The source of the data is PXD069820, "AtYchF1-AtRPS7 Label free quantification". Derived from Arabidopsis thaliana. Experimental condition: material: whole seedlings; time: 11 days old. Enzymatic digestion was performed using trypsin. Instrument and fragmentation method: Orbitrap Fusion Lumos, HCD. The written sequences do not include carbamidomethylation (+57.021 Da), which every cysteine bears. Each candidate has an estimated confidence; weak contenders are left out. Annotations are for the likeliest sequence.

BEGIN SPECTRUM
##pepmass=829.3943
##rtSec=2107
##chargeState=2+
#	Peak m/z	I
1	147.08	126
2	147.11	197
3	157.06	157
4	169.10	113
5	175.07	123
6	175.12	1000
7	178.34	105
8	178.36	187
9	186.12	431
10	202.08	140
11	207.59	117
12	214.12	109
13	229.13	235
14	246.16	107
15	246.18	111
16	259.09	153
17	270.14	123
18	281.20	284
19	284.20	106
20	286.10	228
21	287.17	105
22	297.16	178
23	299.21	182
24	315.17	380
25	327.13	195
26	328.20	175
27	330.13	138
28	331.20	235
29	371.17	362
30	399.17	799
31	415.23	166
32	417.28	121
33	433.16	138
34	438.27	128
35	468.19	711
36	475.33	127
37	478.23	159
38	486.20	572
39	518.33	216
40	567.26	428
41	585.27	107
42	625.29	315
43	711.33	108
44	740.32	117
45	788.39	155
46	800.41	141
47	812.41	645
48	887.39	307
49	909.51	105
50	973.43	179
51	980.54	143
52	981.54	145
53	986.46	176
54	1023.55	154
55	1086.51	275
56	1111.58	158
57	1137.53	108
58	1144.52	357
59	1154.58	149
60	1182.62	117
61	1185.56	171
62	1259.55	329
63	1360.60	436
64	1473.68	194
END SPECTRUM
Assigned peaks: 147.11: y1 +K; 246.18: y2 +V; 417.28: y3 +K[+43.0058]; 518.33: y4 +T; 909.51: y7 +DYI; 1023.55: y8 +N; 1154.58: y9 +M; 175.07: b2 +SS; 433.16: b4 +EE; 157.06: b2-H2O; 286.10: b3-H2O; 147.08: a2
Best candidate: SSEEAMNDYITK[+43.0058]VK (toss-up, 40%)
Neutral mass: 1656.774 Da